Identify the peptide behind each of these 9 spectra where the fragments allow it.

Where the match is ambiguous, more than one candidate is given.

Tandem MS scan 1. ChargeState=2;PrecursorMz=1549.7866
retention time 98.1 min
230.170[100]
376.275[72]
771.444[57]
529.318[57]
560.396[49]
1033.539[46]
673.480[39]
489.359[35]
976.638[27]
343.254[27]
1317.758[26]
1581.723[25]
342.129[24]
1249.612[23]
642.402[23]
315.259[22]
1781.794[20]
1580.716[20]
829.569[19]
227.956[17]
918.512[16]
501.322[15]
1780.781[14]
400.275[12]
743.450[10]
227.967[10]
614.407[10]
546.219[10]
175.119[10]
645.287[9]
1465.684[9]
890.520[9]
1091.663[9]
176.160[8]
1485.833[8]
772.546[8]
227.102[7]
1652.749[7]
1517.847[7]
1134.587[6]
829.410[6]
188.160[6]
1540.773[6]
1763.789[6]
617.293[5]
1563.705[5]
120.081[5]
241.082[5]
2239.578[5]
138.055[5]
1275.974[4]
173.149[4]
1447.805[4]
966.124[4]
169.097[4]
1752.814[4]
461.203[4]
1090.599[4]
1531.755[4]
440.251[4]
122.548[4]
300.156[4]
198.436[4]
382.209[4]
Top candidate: [TMT6plex]-LGELEFDTDTDDAEPEDFGVLALK[TMT6plex] isolated at M+1
Probability: 0.99
Runners-up: none found
Calculated monoisotopic mass: 3096.5433 Da | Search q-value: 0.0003
Peak assignments:
376.275,y1 +K[TMT6plex]
489.359,y2 +L
560.396,y3 +A
673.480,y4 +L
772.546,y5 +V
829.569,y6 +G
976.638,y7 +F
1091.663,y8 +D
1317.758,y10 +PE
1517.847,y12 +AE
343.254,b1 +[TMT6plex]-L
400.275,b2 +G
529.318,b3 +E
642.402,b4 +L
771.444,b5 +E
918.512,b6 +F
1033.539,b7 +D
1134.587,b8 +T
1249.612,b9 +D
1465.684,b11 +TD
1580.716,b12 +D
1780.781,b14 +AE
315.259,a1
501.322,a3
614.407,a4
743.450,a5
890.520,a6
1540.773,precursor-NH3^2+
227.102,internal EP
300.156,internal GEL
342.129,internal PED
546.219,internal PEDFG
645.287,internal PEDFGV
120.081,imm(F)
230.170,intact tag
1581.723,b12 13C
1781.794,b14 13C

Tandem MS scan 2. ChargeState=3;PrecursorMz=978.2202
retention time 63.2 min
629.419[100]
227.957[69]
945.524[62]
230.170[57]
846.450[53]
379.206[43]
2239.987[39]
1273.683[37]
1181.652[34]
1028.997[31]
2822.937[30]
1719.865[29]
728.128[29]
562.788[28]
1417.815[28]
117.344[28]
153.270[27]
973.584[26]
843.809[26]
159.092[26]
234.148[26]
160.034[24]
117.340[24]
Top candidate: [TMT6plex]-ATTGASGAVITNIPTTTTAGTSVPVGK[TMT6plex] isolated at M+1
Probability: 0.60
Runners-up: none found
Peak assignments:
629.419,y4
973.584,y8
846.450,b8
945.524,b9 +V
1273.683,b12 +ITN
230.170,intact tag

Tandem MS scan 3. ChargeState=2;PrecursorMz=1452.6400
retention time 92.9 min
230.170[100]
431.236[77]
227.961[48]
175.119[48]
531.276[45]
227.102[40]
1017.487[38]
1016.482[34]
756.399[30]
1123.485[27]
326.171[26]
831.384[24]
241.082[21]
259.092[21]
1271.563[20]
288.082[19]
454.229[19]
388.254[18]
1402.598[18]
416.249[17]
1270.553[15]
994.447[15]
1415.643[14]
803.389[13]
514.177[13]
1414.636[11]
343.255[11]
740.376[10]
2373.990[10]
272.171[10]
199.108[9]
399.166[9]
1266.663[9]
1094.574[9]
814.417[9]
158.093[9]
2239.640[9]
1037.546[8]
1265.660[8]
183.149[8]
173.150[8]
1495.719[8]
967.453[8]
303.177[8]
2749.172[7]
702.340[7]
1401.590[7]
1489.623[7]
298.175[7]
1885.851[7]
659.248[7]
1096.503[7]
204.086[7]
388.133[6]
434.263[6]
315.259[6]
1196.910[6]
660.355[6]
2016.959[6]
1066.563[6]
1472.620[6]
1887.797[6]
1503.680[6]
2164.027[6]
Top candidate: [TMT6plex]-WDNGEYEFMSPWDMEPIDQQR isolated at M+2
Probability: 0.99
Runners-up: none found
Calculated monoisotopic mass: 2901.2577 Da | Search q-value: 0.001
Peak assignments:
175.119,y1 +R
303.177,y2 +Q
431.236,y3 +Q
756.399,y6 +PID
1016.482,y8 +ME
1414.636,y11 +PWD
416.249,b1 +[TMT6plex]-W
531.276,b2 +D
702.340,b4 +NG
831.384,b5 +E
994.447,b6 +Y
1123.485,b7 +E
1270.553,b8 +F
1401.590,b9 +M
158.093,y1-NH3
388.254,a1
803.389,a5
326.171,internal PID
399.166,internal PWD
454.229,internal PIDQ
659.248,internal PWDME
230.170,intact tag
1017.487,y8 13C
1271.563,b8 13C
1402.598,b9 13C
1415.643,y11 13C

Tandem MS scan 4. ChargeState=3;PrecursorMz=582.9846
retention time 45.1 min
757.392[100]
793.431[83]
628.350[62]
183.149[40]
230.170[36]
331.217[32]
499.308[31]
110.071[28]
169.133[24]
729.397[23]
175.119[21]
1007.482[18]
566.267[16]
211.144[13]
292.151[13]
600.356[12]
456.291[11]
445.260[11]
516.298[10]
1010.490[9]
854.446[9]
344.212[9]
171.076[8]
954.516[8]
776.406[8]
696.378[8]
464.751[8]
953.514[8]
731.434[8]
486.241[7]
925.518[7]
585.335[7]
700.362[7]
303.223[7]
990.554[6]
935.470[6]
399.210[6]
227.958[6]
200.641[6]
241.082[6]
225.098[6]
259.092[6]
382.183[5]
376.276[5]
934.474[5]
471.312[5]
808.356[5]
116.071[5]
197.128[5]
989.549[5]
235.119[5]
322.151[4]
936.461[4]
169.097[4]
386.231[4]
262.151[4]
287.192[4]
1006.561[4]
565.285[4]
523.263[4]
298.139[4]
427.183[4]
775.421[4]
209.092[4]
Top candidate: [TMT6plex]-TPAEEPVPLPSHSR isolated at M+1
Probability: 0.99
Runners-up: none found
Calculated monoisotopic mass: 1744.9311 Da | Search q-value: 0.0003
Peak assignments:
175.119,y1 +R
262.151,y2 +S
399.210,y3 +H
486.241,y4 +S
292.151,y5^2+ +P
696.378,y6 +L
793.431,y7 +P
989.549,y9 +PV
331.217,b1 +[TMT6plex]-T
499.308,b3 +PA
628.350,b4 +E
757.392,b5 +E
854.446,b6 +P
953.514,b7 +V
382.183,y3-NH3
565.285,y5-H2O
566.267,y5-NH3
775.421,y7-H2O
776.406,y7-NH3
303.223,a1
471.312,a3
600.356,a4
729.397,a5
925.518,a7
169.097,internal PA
169.133,internal PV-CO
183.149,internal PL-CO
197.128,internal PV
211.144,internal PL
225.098,internal SH
241.082,internal EE-H2O
259.092,internal EE
298.139,internal PAE
322.151,internal PSH
427.183,internal PAEE
110.071,imm(H)
230.170,intact tag
954.516,b7 13C
990.554,y9 13C

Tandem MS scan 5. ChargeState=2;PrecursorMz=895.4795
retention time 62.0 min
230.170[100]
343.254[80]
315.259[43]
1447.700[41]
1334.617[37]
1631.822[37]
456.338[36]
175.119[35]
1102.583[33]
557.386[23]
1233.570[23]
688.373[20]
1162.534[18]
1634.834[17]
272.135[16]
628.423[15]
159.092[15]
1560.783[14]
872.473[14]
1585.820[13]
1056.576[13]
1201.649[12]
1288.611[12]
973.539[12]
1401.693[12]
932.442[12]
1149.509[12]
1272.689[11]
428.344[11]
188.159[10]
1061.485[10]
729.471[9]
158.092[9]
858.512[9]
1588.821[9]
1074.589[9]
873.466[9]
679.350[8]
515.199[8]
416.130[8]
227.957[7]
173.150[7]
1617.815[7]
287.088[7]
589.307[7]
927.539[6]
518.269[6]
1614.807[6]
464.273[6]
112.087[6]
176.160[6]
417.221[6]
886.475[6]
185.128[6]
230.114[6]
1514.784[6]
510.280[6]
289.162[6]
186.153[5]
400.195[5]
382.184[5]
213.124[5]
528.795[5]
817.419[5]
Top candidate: [TMT6plex]-LLTATES[Formyl]EVATQNR
Probability: 0.90
Runners-up: none found
Calculated monoisotopic mass: 1788.9420 Da | Mass error: +1.3 ppm | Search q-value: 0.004
Peak assignments:
175.119,y1 +R
289.162,y2 +N
417.221,y3 +Q
518.269,y4 +T
589.307,y5 +A
688.373,y6 +V
817.419,y7 +E
932.442,y8 +S[Formyl]
1061.485,y9 +E
1162.534,y10 +T
1233.570,y11 +A
1334.617,y12 +T
1447.700,y13 +L
343.254,b1 +[TMT6plex]-L
456.338,b2 +L
557.386,b3 +T
628.423,b4 +A
729.471,b5 +T
858.512,b6 +E
973.539,b7 +S[Formyl]
1102.583,b8 +E
1201.649,b9 +V
1272.689,b10 +A
158.092,y1-NH3
272.135,y2-NH3
400.195,y3-NH3
315.259,a1
428.344,a2
1074.589,a8
886.475,precursor-H2O^2+
230.114,internal TQ
112.087,imm(R-NH3)
230.170,intact tag

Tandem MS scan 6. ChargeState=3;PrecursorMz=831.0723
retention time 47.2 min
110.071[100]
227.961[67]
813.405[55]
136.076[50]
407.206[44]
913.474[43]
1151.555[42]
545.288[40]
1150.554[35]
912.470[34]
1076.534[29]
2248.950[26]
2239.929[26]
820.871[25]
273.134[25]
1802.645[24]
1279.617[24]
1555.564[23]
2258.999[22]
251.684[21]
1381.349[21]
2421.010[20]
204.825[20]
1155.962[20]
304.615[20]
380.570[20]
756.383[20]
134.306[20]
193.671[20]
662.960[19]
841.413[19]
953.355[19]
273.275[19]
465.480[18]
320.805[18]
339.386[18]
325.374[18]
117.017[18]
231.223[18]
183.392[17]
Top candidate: [TMT6plex]-NSGGPNGVYHQSSGSLTPTMNR isolated at M+1
Probability: 0.60
Runners-up: none found
Peak assignments:
1150.554,y11
545.288,b4
756.383,b6 +PN
813.405,b7 +G
912.470,b8 +V
110.071,imm(H)
136.076,imm(Y)
913.474,b8 13C
1151.555,y11 13C

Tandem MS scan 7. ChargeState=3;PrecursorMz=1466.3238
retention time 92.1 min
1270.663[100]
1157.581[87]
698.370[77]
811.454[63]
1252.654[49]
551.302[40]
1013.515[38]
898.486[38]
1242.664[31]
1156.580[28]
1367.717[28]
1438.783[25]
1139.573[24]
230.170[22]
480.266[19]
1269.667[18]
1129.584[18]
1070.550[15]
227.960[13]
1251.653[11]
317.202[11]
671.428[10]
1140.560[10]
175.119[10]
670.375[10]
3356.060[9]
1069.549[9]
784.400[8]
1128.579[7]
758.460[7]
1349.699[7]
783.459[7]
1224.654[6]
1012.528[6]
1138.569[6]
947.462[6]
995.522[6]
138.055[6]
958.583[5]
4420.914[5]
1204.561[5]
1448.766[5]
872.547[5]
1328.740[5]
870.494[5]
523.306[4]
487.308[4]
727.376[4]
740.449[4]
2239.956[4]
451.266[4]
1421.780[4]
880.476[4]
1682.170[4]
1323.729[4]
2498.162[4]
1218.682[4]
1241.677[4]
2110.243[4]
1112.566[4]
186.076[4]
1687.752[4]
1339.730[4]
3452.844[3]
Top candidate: [TMT6plex]-TGVLASLSQQNLVDC[Carbamidomethyl]ADDYGNM[Oxidation]GC[Carbamidomethyl]DGGFQEYGFEYIR isolated at M+2
Probability: 0.85
Runners-up: none found
Calculated monoisotopic mass: 4393.9405 Da | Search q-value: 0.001
Peak assignments:
175.119,y1 +R
451.266,y3 +YI
727.376,y5 +FE
784.400,y6 +G
947.462,y7 +Y
1204.561,y9 +QE
487.308,b3 +[TMT6plex]-TGV
671.428,b5 +LA
758.460,b6 +S
958.583,b8 +LS
1328.740,b11 +QQN
740.449,b6-H2O
230.170,intact tag

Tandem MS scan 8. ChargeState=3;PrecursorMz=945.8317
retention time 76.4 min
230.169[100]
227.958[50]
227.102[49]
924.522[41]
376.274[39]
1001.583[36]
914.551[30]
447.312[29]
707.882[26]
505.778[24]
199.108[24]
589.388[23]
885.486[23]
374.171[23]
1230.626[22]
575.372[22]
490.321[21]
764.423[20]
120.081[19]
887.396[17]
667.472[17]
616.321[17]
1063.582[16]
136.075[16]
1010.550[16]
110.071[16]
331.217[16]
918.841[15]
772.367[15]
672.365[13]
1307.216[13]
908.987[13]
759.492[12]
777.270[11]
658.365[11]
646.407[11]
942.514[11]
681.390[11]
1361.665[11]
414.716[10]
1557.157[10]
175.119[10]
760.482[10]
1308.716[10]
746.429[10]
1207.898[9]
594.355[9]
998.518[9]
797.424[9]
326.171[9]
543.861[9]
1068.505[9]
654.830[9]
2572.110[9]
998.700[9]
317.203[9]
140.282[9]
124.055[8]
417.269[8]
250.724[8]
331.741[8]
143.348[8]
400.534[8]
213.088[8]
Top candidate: [TMT6plex]-HNLSTLDYGMPEFVSPEVVNK[TMT6plex] isolated at M+1
Probability: 0.99
Runners-up: none found
Calculated monoisotopic mass: 2833.4726 Da | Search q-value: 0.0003
Peak assignments:
376.274,y1 +K[TMT6plex]
490.321,y2 +N
589.388,y3 +V
914.551,y6 +PEV
1001.583,y7 +S
594.355,b3 +[TMT6plex]-HNL
681.390,b4 +S
1010.550,b7 +TLD
505.778,b7^2+
1230.626,b9 +YG
1361.665,b10 +M
764.423,b5-H2O
326.171,internal PEV
374.171,internal PEF
110.071,imm(H)
120.081,imm(F)
136.075,imm(Y)
230.169,intact tag

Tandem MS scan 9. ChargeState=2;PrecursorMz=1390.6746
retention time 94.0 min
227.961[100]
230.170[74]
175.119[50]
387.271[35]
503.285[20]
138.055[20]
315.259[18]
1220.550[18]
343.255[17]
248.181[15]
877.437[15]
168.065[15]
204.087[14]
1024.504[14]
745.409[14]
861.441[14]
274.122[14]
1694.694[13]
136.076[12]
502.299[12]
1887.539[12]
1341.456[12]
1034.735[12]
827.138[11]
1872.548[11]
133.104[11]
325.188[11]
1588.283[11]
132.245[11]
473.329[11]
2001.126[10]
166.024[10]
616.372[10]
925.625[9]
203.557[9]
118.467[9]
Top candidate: [TMT6plex]-LC[Carbamidomethyl]LEDEC[Carbamidomethyl]ASEEEIIEEVDVIR isolated at M+1
Probability: 0.90
Runners-up: none found
Calculated monoisotopic mass: 2778.3142 Da | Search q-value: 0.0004
Peak assignments:
175.119,y1 +R
387.271,y3 +VI
502.299,y4 +D
343.255,b1 +[TMT6plex]-L
503.285,b2 +C[Carbamidomethyl]
616.372,b3 +L
745.409,b4 +E
1220.550,b8
1694.694,b12
315.259,a1
230.170,intact tag

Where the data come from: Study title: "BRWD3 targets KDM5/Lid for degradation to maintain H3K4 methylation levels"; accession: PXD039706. This one is from Drosophila melanogaster. Sample details: material: embryos; time: 18-24 h after egg laying; extract: anti-HA immunoprecipitation; mixed conditions: BRWD3-HA IP and Oregon-R control IP, 3 replicates each. Protease: trypsin. Fragmentation by HCD; spectra measured on Orbitrap Fusion.